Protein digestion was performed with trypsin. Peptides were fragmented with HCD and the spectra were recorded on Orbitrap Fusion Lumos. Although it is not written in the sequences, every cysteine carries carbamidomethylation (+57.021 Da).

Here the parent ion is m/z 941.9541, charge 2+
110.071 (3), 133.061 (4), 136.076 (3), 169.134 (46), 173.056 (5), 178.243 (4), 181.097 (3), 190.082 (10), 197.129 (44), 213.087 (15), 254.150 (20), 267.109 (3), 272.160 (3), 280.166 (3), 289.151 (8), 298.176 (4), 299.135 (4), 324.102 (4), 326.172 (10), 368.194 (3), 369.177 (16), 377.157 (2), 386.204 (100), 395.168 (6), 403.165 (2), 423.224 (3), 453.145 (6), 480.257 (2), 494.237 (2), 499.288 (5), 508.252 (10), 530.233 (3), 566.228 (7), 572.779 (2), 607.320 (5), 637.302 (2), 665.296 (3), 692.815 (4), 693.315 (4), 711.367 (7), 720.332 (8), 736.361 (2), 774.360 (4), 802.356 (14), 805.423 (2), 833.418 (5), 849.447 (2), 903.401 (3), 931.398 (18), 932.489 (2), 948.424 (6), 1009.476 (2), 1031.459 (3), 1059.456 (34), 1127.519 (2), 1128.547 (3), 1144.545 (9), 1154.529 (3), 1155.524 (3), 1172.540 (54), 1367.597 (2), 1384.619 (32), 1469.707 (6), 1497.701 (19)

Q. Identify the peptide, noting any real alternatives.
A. YCELVHEQLPDIPVGN (prob. 0.99)

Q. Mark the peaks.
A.
mz,ion
110.07,immonium H
133.06,y1
136.08,immonium Y
169.13,internal-PV-CO
173.06,y2-NH3
190.08,y2
197.13,internal-PV
213.09,internal-PD
254.15,internal-PVG
267.11,internal-HE
289.15,y3
324.10,b2
326.17,internal-LPD
368.19,y4-H2O
369.18,y4-NH3
377.16,internal-HEQ-H2O
386.20,y4
395.17,internal-HEQ
403.17,internal-CEL
423.22,internal-PDIP
453.15,b3
494.24,internal-VHEQ
499.29,y5
508.25,internal-HEQL
530.23,b8 2+
566.23,b4
637.30,a5
665.30,b5
692.82,b11 2+
693.32,b11 2+ isotope
711.37,y7
774.36,a6
802.36,b6
903.40,a7
931.40,b7
1031.46,a8
1059.46,b8
1144.55,a9
1154.53,b9-H2O
1155.52,b9-NH3
1172.54,b9
1367.60,b11-NH3
1384.62,b11
1469.71,a12
1497.70,b12

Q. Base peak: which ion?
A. The peak at m/z 386.204 is y4: the last 4 residues (PVGN), charge 1+.

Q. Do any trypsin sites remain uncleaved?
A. There are none.